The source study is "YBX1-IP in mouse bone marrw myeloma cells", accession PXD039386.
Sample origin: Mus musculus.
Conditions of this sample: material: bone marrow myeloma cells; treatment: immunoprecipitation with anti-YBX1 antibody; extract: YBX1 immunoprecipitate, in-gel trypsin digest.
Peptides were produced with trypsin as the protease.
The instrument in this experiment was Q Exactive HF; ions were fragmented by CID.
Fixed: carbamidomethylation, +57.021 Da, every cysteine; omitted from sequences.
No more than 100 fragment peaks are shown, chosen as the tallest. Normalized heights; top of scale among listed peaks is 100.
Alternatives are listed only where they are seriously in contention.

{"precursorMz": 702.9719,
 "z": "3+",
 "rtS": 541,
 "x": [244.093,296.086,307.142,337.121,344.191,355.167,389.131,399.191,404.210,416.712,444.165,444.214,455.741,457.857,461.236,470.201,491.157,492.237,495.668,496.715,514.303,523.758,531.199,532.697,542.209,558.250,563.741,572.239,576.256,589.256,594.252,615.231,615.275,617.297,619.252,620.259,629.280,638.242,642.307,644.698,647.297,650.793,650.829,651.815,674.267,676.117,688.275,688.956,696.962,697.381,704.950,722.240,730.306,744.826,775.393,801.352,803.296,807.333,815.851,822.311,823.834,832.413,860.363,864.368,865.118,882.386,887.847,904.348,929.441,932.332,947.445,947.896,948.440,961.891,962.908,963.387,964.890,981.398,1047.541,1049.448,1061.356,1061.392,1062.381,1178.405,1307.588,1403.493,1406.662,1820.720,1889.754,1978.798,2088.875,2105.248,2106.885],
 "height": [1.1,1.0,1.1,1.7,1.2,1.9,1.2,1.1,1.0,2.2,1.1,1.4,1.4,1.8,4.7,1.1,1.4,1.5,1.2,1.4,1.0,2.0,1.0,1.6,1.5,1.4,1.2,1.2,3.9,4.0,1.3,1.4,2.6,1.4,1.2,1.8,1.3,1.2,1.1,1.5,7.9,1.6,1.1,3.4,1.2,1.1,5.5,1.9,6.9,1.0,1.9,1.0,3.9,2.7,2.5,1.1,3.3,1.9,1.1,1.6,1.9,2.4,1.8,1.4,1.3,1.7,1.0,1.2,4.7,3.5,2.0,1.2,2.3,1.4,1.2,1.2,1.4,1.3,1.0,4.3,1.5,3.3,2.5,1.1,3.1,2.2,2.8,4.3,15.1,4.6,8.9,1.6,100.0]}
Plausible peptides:
1. KGTGDCS(-h2o)DEEVDGKADGADAK, 0.45
2. KGTGDCSD(-h2o)EEVDGKADGADAK, 0.25
3. KGTGDCSDE(-h2o)EVDGKADGADAK, 0.10
4. KGTGDCSDEE(-h2o)VDGKADGADAK, 0.05
Protein's organism: Mus musculus
Identified fragments (first sequence):
244.093 → internal ADG
344.191 → b4
404.210 → y4
416.712 → y9²⁺
444.214 → y5-NH3
461.236 → y5
523.758 → y11²⁺
531.199 → b10²⁺
558.250 → y6-H2O
576.256 → y6
619.252 → b6
629.280 → y7-H2O
638.242 → b12²⁺
647.297 → y7
688.275 → b7
696.962 → precursor-H2O³⁺
744.826 → y15²⁺
775.393 → y8
803.296 → b8
815.851 → y16-H2O²⁺
823.834 → b16²⁺
832.413 → y9
887.847 → b18²⁺
904.348 → a9
929.441 → y10-H2O
932.332 → b9
947.445 → y10
981.398 → y20-NH3²⁺
1061.392 → b10
1820.720 → y18
1889.754 → b19
1978.798 → y20
2106.885 → precursor